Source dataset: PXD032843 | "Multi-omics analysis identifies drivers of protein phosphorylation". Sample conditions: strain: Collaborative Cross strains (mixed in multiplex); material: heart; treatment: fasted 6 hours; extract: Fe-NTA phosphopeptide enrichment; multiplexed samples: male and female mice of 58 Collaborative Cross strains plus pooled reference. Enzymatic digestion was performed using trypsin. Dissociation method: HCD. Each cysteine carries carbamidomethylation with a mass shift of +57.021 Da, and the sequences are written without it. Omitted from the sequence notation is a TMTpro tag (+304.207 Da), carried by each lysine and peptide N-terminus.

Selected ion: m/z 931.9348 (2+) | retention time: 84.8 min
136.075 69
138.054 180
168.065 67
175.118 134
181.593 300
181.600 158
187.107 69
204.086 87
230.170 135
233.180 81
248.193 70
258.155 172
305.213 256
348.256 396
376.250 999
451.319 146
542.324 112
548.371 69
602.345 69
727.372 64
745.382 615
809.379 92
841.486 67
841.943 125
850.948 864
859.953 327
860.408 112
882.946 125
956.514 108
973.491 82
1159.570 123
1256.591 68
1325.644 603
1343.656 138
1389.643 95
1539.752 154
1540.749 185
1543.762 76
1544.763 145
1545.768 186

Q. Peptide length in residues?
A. The peptide has 13 residues.

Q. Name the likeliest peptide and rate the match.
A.
1. APS[+79.9663]WIDTGLSEM[+15.9949]R (firm, 99%)

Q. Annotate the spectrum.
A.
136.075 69 n/a
138.054 180 n/a
168.065 67 n/a
175.118 134 y(1)
181.593 300 n/a
181.600 158 n/a
187.107 69 n/a
204.086 87 n/a
230.170 135 n/a
233.180 81 n/a
248.193 70 n/a
258.155 172 y(2)-CH4SO
305.213 256 whole tag
348.256 396 a(1)
376.250 999 b(1)
451.319 146 n/a
542.324 112 b(3)-H3PO4
548.371 69 n/a
602.345 69 n/a
727.372 64 n/a
745.382 615 y(7)-CH4SO
809.379 92 y(7)
841.486 67 b(5)-H3PO4
841.943 125 n/a
850.948 864 n/a
859.953 327 n/a
860.408 112 y(8)-CH4SO
882.946 125 precursor-H3PO4++
956.514 108 b(6)-H3PO4
973.491 82 y(9)-CH4SO
1159.570 123 y(10)-CH4SO
1256.591 68 n/a
1325.644 603 b(9)
1343.656 138 n/a
1389.643 95 y(12)-H3PO4
1539.752 154 n/a
1540.749 185 n/a
1543.762 76 n/a
1544.763 145 n/a
1545.768 186 n/a

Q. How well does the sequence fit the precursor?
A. The calculated m/z is 931.9376, so the error is -3.0 ppm.

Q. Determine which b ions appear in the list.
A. b1 and b9.